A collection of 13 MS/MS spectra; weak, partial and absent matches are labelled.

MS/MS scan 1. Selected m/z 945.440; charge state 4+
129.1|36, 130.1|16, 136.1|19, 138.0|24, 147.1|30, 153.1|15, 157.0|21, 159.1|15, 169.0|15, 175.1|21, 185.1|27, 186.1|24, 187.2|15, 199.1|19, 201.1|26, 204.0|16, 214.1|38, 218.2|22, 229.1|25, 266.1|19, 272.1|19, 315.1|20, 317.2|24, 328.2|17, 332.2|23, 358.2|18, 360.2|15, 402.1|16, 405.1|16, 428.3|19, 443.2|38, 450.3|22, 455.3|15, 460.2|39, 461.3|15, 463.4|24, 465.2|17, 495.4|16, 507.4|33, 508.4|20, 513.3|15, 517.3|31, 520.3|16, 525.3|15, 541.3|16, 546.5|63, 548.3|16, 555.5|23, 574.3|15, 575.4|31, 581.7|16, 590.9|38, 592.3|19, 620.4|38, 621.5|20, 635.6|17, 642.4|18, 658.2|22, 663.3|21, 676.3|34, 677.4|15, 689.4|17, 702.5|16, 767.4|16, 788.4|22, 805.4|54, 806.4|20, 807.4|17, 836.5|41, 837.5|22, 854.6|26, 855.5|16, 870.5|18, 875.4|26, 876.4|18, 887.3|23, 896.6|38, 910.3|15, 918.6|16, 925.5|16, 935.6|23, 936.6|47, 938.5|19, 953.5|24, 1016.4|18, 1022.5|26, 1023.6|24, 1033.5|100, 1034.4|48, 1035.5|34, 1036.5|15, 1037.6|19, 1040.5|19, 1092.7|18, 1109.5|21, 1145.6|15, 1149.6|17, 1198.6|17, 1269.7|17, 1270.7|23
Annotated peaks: no ion series assigned
Top candidate: not identified
Measured neutral mass: 3777.731 Da

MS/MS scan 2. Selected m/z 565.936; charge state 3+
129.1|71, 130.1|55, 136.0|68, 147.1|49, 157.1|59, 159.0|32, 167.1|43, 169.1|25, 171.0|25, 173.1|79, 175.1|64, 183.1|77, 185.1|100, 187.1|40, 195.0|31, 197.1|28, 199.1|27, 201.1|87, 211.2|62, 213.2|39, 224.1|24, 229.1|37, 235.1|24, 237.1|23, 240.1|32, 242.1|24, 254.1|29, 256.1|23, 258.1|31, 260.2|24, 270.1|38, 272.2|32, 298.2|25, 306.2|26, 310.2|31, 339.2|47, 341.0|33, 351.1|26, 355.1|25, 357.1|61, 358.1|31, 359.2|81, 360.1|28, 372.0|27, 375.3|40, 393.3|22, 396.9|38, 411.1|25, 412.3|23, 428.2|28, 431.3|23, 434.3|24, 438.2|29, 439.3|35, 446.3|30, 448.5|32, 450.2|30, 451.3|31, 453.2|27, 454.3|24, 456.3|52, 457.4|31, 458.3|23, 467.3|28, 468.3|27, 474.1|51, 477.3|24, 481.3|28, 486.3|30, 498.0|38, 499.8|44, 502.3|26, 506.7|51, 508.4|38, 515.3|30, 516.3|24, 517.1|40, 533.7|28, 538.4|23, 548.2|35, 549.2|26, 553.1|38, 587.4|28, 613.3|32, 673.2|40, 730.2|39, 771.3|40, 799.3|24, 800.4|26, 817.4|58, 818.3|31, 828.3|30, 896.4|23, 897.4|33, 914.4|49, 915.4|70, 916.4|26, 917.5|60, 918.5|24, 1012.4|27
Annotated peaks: 175.1 -> y1 +R; 359.2 -> y3 +PS; 446.3 -> y4 +S; 613.3 -> y5 +S[Phospho]; 771.3 -> y7 +GT; 828.3 -> y8 +G; 915.4 -> y9 +S; 1012.4 -> y10 +P; 506.7 -> y10++; 799.3 -> y16++; 201.1 -> b2 +VT; 157.1 -> y1-H2O; 428.2 -> y4-H2O; 173.1 -> a2; 260.2 -> a3; 360.1 -> y3 iso1; 916.4 -> y9 iso1
Top candidate: VTSSVPLPSGGTS[Phospho]SPSR (0.45); alternatively VTSSVPLPSGGTSS[Phospho]PSR (0.45); alternatively VTSSVPLPSGGTSSPS[Phospho]R (0.05)
Measured neutral mass: 1694.786 Da

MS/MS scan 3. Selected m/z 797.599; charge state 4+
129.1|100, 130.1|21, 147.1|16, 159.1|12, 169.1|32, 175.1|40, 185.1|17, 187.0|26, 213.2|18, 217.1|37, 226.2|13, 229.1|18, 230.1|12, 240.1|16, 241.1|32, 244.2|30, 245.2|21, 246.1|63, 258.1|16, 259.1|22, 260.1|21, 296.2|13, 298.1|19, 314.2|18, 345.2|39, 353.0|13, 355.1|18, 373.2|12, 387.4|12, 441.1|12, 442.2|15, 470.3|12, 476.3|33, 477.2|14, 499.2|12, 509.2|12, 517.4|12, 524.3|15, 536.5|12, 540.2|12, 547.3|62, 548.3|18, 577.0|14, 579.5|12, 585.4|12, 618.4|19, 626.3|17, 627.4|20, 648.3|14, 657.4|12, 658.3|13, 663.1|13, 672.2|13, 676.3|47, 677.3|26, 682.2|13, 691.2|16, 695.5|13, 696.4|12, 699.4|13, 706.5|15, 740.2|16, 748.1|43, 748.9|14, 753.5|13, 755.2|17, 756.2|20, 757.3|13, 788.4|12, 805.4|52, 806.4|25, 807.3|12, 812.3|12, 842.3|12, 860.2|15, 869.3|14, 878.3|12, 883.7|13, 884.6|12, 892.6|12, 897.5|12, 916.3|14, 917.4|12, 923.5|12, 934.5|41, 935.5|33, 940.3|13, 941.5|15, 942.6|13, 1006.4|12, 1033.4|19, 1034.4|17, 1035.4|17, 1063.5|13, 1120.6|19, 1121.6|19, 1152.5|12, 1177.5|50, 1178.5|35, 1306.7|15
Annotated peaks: 175.1 -> y1 +R; 246.1 -> y2 +A; 345.2 -> y3 +V; 476.3 -> y4 +M; 547.3 -> y5 +A; 676.3 -> y6 +E; 805.4 -> y7 +E; 934.5 -> y8 +E; 1063.5 -> y9 +E; 1120.6 -> y10 +G; 1177.5 -> y11 +G; 1306.7 -> y12 +E; 373.2 -> b3 +LMK; 470.3 -> b4 +P; 941.5 -> b16++; 1006.4 -> b17++ +E; 229.1 -> y2-NH3; 658.3 -> y6-H2O; 892.6 -> b16-H3PO4++; 217.1 -> a2; 626.3 -> a6; 477.2 -> y4 iso1; 548.3 -> y5 iso1; 677.3 -> y6 iso1; 806.4 -> y7 iso1; 1178.5 -> y11 iso1
Top candidate: LMKPPSPEHQS[Phospho]PDTQQEGGEEEEAMVAR (0.50); alternatively LMKPPS[Phospho]PEHQSPDTQQEGGEEEEAMVAR (0.40); alternatively LMKPPSPEHQSPDT[Phospho]QQEGGEEEEAMVAR (0.05)
Measured neutral mass: 3186.367 Da

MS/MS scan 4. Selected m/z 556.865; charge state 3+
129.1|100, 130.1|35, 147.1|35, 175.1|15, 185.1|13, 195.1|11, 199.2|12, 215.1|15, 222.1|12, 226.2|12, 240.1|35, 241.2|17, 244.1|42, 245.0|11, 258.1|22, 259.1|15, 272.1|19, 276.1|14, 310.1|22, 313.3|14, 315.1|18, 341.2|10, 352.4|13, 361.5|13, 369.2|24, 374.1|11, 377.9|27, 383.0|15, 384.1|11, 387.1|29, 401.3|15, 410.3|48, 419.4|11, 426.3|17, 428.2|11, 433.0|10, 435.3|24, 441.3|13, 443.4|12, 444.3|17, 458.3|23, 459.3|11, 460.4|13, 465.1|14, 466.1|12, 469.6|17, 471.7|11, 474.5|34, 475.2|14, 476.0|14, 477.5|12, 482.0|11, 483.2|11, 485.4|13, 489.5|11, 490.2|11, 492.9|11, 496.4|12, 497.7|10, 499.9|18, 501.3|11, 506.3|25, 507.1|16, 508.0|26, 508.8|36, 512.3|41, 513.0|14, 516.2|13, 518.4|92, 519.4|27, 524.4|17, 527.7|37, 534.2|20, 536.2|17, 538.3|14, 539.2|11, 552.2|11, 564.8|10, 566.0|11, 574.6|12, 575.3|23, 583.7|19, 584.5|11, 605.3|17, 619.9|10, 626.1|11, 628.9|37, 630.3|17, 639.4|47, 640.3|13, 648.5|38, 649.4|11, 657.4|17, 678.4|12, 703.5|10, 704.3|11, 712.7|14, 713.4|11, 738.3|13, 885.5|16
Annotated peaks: no ion series assigned
Top candidate: no peptide assigned
Measured neutral mass: 1667.573 Da

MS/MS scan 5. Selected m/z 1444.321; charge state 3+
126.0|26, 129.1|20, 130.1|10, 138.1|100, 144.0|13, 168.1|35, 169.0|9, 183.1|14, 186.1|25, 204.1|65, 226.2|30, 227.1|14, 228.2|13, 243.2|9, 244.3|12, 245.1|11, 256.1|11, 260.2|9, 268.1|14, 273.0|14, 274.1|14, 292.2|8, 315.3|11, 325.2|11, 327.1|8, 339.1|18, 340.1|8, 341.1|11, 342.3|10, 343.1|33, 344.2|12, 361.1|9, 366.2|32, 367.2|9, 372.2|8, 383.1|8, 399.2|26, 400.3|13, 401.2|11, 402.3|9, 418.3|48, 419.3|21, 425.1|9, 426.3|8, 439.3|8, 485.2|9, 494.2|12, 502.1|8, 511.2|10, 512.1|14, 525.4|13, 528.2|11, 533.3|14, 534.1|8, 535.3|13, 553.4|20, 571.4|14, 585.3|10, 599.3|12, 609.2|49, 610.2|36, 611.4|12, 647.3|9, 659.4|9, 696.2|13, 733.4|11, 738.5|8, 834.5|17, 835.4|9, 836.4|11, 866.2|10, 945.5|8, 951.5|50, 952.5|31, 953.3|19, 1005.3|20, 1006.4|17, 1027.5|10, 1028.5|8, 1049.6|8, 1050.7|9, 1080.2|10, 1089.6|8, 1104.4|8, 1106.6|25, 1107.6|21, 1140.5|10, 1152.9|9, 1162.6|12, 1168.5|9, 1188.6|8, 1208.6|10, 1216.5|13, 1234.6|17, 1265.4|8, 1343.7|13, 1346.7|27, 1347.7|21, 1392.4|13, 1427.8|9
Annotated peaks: no ion series assigned
Top candidate: no peptide assigned
Measured neutral mass: 4329.941 Da

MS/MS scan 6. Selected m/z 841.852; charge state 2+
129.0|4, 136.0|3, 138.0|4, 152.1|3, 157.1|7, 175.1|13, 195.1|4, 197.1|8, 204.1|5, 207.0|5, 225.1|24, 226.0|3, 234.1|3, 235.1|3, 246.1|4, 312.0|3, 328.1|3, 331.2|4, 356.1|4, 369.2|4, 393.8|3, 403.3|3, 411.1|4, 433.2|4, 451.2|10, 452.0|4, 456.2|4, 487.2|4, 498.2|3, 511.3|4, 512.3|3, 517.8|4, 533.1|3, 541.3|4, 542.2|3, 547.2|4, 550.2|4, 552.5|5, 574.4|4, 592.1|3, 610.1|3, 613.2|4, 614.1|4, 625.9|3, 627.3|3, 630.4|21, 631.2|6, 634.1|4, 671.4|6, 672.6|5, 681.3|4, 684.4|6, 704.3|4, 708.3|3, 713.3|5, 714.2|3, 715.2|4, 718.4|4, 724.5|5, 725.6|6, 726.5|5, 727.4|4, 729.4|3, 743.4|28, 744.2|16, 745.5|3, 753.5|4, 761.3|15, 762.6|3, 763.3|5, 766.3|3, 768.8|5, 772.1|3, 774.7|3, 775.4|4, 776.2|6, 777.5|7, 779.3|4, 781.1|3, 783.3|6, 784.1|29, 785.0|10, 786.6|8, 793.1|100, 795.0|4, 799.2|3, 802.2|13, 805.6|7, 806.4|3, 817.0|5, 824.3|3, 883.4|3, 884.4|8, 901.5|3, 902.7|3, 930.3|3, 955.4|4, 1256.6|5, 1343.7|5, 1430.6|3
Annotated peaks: 175.1 -> y1 +R; 246.1 -> y2 +A; 630.4 -> y6; 786.6 -> y7 +R; 901.5 -> y8 +D; 451.2 -> y8++; 225.1 -> b2 +HS; 312.0 -> b3 +S; 369.2 -> b4 +G; 157.1 -> y1-H2O; 883.4 -> y8-H2O; 207.0 -> b2-H2O; 684.4 -> b7-H3PO4; 799.2 -> b8-H3PO4; 955.4 -> b9-H3PO4; 197.1 -> a2; 793.1 -> parent-H3PO4++; 631.2 -> y6 iso1
Top candidate: HSSGS[Phospho]MDDRPSISAR (0.95)
PTMs: phosphorylation on S5
Calculated monoisotopic mass: 1681.6879 Da
Cleavages seen: 8 of 14
Measured neutral mass: 1681.689 Da
Order not shown by the fragments: H1-S2, S5-D7, P10-S13

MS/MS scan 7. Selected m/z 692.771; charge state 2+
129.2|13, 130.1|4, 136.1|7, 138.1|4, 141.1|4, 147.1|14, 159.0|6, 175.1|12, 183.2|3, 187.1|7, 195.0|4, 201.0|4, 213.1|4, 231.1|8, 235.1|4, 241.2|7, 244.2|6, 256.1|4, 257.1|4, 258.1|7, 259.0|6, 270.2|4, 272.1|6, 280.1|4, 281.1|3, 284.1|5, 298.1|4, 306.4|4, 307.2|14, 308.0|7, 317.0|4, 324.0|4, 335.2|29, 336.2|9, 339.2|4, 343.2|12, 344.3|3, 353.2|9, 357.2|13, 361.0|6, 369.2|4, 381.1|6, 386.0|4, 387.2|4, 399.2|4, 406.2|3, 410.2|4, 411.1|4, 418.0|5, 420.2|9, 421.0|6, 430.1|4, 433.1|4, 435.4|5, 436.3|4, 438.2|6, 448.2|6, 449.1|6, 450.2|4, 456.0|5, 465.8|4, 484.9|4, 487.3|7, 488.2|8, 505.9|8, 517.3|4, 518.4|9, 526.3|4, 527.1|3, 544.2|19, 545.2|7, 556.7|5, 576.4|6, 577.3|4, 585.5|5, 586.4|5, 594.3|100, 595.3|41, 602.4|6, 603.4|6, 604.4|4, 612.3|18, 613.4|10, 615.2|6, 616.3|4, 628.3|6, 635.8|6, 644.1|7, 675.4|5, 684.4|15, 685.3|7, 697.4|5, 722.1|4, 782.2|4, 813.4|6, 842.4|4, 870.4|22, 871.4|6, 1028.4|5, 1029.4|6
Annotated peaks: 175.1 -> y1 +R; 343.2 -> y3 +PA; 430.1 -> y4 +S; 487.3 -> y5 +G; 544.2 -> y6 +G; 782.2 -> y8 +S[Phospho]A; 603.4 -> b6; 813.4 -> y9-H3PO4; 870.4 -> y10-H3PO4; 1028.4 -> y12-H3PO4; 298.1 -> b3-H2O; 399.2 -> b4-H2O; 231.1 -> a2; 545.2 -> y6 iso1; 871.4 -> y10-H3PO4 iso1
Top candidate: EEGTGES[Phospho]AGGSPAR (0.99)
PTMs: phosphorylation on S7
Calculated monoisotopic mass: 1383.5304 Da
Cleavages seen: 6 of 13
Measured neutral mass: 1383.527 Da
Order not shown by the fragments: E1-E6, S7-A8, P12-A13

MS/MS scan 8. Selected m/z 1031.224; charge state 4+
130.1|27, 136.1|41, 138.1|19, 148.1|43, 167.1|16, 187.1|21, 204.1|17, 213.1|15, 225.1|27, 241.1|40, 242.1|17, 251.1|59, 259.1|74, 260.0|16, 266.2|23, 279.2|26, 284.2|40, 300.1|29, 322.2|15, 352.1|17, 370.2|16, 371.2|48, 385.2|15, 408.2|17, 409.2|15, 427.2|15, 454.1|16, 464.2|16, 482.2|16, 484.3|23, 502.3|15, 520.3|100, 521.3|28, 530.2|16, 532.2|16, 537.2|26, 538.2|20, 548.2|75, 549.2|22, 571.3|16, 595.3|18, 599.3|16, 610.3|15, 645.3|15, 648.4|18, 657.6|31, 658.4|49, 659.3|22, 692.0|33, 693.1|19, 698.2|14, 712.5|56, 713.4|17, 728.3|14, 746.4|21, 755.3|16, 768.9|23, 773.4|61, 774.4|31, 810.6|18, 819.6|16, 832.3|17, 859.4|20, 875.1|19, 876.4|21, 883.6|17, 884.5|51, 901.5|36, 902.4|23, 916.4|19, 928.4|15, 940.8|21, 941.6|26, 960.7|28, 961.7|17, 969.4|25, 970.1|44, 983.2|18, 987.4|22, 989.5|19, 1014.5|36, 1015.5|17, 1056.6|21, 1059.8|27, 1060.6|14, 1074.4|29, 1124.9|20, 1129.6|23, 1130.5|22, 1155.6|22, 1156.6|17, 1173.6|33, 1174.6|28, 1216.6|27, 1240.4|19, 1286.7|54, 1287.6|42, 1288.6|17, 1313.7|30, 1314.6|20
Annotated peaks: 284.2 -> y2 +HK; 371.2 -> y3 +S; 484.3 -> y4 +L; 571.3 -> y5 +S; 658.4 -> y6 +S; 773.4 -> y7 +D; 901.5 -> y8 +Q; 1014.5 -> y9 +I; 1129.6 -> y10 +D; 1216.6 -> y11 +S; 1313.7 -> y12 +P; 657.6 -> y12++; 548.2 -> b5; 645.3 -> b6 +P; 746.4 -> b7 +T; 859.4 -> b8 +L; 916.4 -> b9 +G; 987.4 -> b10 +A; 1074.4 -> b11 +S; 1173.6 -> b12 +V; 1286.7 -> b13 +L; 712.5 -> b14++ +H; 768.9 -> b15++ +I; 819.6 -> b16++ +T; 1240.4 -> b24++; 130.1 -> y1-NH3; 266.2 -> y2-H2O; 692.0 -> y13-H3PO4++; 279.2 -> b3-NH3; 1056.6 -> b11-H2O; 520.3 -> a5; 1155.6 -> b12-H2O or b32+++; 136.1 -> imm Y; 549.2 -> b5 iso1; 659.3 -> y6 iso1; 774.4 -> y7 iso1; 902.4 -> y8 iso1; 1015.5 -> y9 iso1; 1174.6 -> b12 iso1; 1287.6 -> b13 iso1; 1314.6 -> y12 iso1
Top candidate: [Gln->pyro-Glu]-QSPDHPTLGASVLHITENGPTEVDYS[Phospho]PSDIQDSSLSHK (0.85); alternatively [Gln->pyro-Glu]-QSPDHPTLGASVLHITENGPT[Phospho]EVDYSPSDIQDSSLSHK (0.05)
PTMs: cyclisation to pyroglutamate on the N-terminus and phosphorylation on S26
Calculated monoisotopic mass: 4120.8539 Da
Cleavages seen: 24 of 37
Measured neutral mass: 4120.867 Da
Order not shown by the fragments: Q1-H5, E17-D24, Y25-S26, H37-K38

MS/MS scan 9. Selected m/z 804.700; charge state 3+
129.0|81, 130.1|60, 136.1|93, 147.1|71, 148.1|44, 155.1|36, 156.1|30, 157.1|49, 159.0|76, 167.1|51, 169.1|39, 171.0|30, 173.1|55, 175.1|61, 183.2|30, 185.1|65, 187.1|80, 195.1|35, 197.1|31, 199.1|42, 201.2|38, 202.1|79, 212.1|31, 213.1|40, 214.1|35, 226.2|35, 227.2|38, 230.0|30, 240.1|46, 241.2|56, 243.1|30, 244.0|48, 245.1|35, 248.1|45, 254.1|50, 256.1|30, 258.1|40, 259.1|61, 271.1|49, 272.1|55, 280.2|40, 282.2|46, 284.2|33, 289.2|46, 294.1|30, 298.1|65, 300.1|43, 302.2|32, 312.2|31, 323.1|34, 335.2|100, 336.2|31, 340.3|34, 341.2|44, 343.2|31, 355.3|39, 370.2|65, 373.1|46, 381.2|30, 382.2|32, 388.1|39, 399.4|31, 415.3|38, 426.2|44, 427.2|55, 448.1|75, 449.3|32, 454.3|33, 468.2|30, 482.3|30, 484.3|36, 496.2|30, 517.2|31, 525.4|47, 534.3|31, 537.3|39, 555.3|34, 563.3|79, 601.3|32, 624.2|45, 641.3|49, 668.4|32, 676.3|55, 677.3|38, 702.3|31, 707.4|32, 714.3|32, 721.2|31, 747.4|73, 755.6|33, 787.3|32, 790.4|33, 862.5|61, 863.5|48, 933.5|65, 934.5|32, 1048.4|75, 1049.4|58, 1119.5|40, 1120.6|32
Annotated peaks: 147.1 -> y1 +K; 248.1 -> y2 +T; 335.2 -> y3 +S; 448.1 -> y4 +I; 563.3 -> y5 +D; 676.3 -> y6 +L; 747.4 -> y7 +A; 862.5 -> y8 +D; 933.5 -> y9 +A; 1048.4 -> y10 +D; 1119.5 -> y11 +A; 624.2 -> y12++ +Q; 202.1 -> b2 +SN; 289.2 -> b3 +S; 388.1 -> b4 +V; 129.0 -> y1-H2O; 641.3 -> b7-H3PO4; 934.5 -> y9 iso1; 1049.4 -> y10 iso1; 1120.6 -> y11 iso1
Top candidate: SNSVSPS[Phospho]PSLEQADADALDISTK (0.40); alternatively SNSVS[Phospho]PSPSLEQADADALDISTK (0.40); alternatively SNSVSPSPS[Phospho]LEQADADALDISTK (0.20)
Measured neutral mass: 2411.078 Da

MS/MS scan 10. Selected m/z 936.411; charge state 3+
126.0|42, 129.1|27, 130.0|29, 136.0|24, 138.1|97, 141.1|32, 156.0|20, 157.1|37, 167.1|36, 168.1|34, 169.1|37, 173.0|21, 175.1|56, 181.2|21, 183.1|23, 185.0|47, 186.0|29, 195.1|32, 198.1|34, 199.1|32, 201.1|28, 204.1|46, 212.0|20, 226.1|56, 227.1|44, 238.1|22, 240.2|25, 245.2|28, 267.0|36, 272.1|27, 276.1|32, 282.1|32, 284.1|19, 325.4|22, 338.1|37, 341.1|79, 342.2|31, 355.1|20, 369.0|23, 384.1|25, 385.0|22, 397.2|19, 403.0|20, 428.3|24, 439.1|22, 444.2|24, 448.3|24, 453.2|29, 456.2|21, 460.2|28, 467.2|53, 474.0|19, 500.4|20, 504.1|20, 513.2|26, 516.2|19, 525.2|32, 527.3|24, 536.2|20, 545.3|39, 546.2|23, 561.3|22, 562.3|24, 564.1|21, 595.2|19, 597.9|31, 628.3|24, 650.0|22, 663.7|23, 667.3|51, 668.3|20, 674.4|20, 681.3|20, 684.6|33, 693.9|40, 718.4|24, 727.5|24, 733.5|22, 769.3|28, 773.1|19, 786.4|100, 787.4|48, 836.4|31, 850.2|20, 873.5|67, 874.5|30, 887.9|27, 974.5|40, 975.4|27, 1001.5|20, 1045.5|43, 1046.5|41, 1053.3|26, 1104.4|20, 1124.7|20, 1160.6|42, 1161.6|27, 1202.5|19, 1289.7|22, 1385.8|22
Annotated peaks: 175.1 -> y1 +R; 276.1 -> y2 +T; 448.3 -> y4 +AT; 561.3 -> y5 +L; 786.4 -> y7 +PQ; 873.5 -> y8 +S; 974.5 -> y9 +T; 1045.5 -> y10 +A; 1160.6 -> y11 +D; 1385.8 -> y13 +PQ; 201.1 -> b2 +SL; 338.1 -> b3 +H; 467.2 -> b4 +E; 157.1 -> y1-H2O; 183.1 -> b2-H2O; 667.3 -> b6-H3PO4; 1053.3 -> b10-H3PO4; 527.3 -> b10-H3PO4++; 173.0 -> a2; 787.4 -> y7 iso1; 874.5 -> y8 iso1; 975.4 -> y9 iso1; 1161.6 -> y11 iso1
Top candidate: SLHEMS[Phospho]PSDSSPSPQDATSPQLATTR (0.50); alternatively SLHEMSPSDSSPS[Phospho]PQDATSPQLATTR (0.35); alternatively SLHEMSPSDSS[Phospho]PSPQDATSPQLATTR (0.10)
Measured neutral mass: 2806.211 Da

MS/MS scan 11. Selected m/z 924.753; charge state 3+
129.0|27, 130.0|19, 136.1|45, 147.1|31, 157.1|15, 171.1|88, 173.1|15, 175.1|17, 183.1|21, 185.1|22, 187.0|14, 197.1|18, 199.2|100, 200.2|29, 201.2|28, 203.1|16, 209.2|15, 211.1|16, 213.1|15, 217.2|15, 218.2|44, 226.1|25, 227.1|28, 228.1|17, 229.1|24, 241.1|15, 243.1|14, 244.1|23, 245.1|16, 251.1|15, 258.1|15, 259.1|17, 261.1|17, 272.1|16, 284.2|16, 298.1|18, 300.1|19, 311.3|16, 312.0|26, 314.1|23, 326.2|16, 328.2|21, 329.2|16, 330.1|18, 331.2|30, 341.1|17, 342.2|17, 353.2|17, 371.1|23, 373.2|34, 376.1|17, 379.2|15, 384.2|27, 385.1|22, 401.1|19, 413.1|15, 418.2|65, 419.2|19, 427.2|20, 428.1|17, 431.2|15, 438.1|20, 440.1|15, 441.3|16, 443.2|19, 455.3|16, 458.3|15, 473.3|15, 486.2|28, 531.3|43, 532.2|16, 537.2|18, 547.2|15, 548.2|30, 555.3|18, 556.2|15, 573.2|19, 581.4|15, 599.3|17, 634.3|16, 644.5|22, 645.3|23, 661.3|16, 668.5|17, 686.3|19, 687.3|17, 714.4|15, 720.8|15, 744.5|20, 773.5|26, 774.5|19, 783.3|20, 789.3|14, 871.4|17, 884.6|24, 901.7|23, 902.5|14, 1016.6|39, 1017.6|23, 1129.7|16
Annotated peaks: 147.1 -> y1 +K; 218.2 -> y2 +A; 331.2 -> y3 +L; 418.2 -> y4 +S; 531.3 -> y5 +L; 644.5 -> y6 +L; 901.7 -> y8 +QE; 1016.6 -> y9 +D; 1129.7 -> y10 +L; 744.5 -> y13++ +DEN; 199.2 -> b2 +VV; 427.2 -> b4 +ID; 171.1 -> a2; 284.2 -> a3; 773.5 -> y7 or b15-H3PO4++; 419.2 -> y4 iso1; 532.2 -> y5 iso1; 902.5 -> y8 iso1; 1017.6 -> y9 iso1
Top candidate: VVIDSDTEDS[Phospho]GSDENLDQELLSLAK (0.30); alternatively VVIDSDT[Phospho]EDSGSDENLDQELLSLAK (0.25); alternatively VVIDS[Phospho]DTEDSGSDENLDQELLSLAK (0.25); alternatively VVIDSDTEDSGS[Phospho]DENLDQELLSLAK (0.15)
Measured neutral mass: 2771.237 Da

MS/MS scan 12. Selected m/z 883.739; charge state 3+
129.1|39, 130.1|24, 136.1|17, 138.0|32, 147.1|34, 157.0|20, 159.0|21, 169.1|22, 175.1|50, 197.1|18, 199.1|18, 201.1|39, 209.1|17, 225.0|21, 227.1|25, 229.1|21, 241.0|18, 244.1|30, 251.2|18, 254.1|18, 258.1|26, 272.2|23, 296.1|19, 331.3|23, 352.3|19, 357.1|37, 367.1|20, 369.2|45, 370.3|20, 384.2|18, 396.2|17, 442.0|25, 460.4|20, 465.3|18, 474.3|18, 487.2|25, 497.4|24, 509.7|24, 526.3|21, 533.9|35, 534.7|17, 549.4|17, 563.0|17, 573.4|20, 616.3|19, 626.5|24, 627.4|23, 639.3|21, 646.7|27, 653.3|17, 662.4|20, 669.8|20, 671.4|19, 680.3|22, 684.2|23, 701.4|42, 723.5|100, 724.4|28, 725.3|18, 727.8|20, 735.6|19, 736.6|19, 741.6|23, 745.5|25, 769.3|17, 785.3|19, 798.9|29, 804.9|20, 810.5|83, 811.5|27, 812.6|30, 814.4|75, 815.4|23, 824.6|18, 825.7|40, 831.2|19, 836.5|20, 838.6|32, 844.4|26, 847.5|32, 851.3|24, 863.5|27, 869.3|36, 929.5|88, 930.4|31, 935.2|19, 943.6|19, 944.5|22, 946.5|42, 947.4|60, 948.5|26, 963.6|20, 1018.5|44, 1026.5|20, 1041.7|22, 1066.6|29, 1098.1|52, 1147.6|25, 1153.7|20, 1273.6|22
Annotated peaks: 175.1 -> y1 +R; 272.2 -> y2 +P; 369.2 -> y3 +P; 723.5 -> y6 +PEQ; 810.5 -> y7 +S; 947.4 -> y8 +H; 474.3 -> y8++; 1018.5 -> y9 +A; 1147.6 -> y10 +E; 745.5 -> y13++ +DNL; 935.2 -> y16++ +LEH; 229.1 -> b2 +VE; 357.1 -> b3 +Q; 825.7 -> b22+++; 254.1 -> y2-H2O; 1098.1 -> y20-H3PO4++; 201.1 -> a2; 963.6 -> y17++ or b18-H3PO4++; 724.4 -> y6 iso1; 811.5 -> y7 iso1; 948.5 -> y8 iso1
Top candidate: VEQLSS[Phospho]GLEHDNLEAHSPEQPPR (0.45); alternatively VEQLS[Phospho]SGLEHDNLEAHSPEQPPR (0.45); alternatively VEQLSSGLEHDNLEAHS[Phospho]PEQPPR (0.05)
Measured neutral mass: 2648.195 Da

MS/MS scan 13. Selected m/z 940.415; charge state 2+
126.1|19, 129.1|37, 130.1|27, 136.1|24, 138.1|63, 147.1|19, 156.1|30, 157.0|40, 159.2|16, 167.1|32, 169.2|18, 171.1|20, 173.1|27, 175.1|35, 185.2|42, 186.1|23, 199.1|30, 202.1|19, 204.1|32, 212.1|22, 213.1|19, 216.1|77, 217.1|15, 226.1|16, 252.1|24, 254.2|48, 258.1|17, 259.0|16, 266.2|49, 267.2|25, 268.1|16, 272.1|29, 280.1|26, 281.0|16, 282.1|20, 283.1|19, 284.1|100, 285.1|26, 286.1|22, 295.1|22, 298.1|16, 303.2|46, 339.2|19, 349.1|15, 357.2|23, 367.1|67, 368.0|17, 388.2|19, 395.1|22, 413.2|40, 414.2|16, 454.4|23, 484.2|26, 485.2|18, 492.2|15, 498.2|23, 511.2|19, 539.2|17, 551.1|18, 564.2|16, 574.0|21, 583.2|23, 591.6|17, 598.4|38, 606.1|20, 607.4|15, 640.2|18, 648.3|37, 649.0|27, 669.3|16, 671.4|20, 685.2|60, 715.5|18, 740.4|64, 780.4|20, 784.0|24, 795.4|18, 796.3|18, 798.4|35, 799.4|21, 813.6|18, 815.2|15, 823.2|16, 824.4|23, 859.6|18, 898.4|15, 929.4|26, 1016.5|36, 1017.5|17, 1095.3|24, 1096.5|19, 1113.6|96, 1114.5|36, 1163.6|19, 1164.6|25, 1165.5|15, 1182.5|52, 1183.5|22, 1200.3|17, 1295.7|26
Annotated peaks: 147.1 -> y1 +K; 284.1 -> y2 +H; 413.2 -> y3 +E; 484.2 -> y4 +A; 598.4 -> y5 +N; 685.2 -> y6 +S; 798.4 -> y7 +L; 929.4 -> y8 +M; 1016.5 -> y9 +S; 1113.6 -> y10 +P; 216.1 -> b2 +TN; 303.2 -> b3 +S; 129.1 -> y1-H2O; 266.2 -> y2-H2O; 1182.5 -> y11-H3PO4; 1295.7 -> y12-H3PO4; 740.4 -> y14-H3PO4++; 199.1 -> b2-NH3; 583.2 -> b6-NH3; 669.3 -> b7-H3PO4; 780.4 -> y7-H2O or y14-H2O++; 799.4 -> y7 iso1; 1017.5 -> y9 iso1; 1114.5 -> y10 iso1; 1183.5 -> y11-H3PO4 iso1
Top candidate: TNSPSIS[Phospho]PSMLSNAEHK (0.90); alternatively TNSPS[Phospho]ISPSMLSNAEHK (0.05)
PTMs: phosphorylation on S7
Calculated monoisotopic mass: 1878.8183 Da
Cleavages seen: 12 of 16
Measured neutral mass: 1878.815 Da
Order not shown by the fragments: T1-N2, P4-S7

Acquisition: Organism: Mus musculus. The experiment used Orbitrap Fusion Lumos as its mass spectrometer. Expect fragment mass errors of up to 0.5 m/z.